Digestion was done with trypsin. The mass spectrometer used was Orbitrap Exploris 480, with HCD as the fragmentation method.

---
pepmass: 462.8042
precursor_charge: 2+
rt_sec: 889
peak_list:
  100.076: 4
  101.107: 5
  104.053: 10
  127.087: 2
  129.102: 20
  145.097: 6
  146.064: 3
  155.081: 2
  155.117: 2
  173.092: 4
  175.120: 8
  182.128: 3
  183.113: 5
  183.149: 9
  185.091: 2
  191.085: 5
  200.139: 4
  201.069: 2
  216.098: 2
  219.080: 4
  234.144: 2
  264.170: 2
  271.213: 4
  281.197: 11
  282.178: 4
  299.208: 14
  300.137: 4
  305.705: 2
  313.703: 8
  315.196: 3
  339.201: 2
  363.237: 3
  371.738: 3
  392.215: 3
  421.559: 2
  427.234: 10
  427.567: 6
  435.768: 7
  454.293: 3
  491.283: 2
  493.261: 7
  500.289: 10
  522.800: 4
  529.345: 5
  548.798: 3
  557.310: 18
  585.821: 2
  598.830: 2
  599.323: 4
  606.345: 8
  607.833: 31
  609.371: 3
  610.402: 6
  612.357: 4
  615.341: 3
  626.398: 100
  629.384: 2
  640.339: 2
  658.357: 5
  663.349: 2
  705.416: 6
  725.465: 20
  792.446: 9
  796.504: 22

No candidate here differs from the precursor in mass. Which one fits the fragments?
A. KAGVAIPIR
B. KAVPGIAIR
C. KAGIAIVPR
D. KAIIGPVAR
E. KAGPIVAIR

Answer: B (KAVPGIAIR). The number of matched b and y ions is 5 for A, 9 for B, 5 for C, 5 for D and 5 for E.

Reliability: high, 99%
Fragment assignments:
a1 101.11
internal PG-CO 127.09
internal PG 155.08
y1 175.12
b2-H2O 182.13
b2-NH3 183.11
b2 200.14
a3 271.21
b3-H2O 281.20
b3-NH3 282.18
b3 299.21
y6^2 313.70
internal PGIA 339.20
y7^2 363.24
precursor-NH3^2 454.29
y5 529.35
y6-NH3 609.37
y6 626.40
y7 725.47
y8 796.50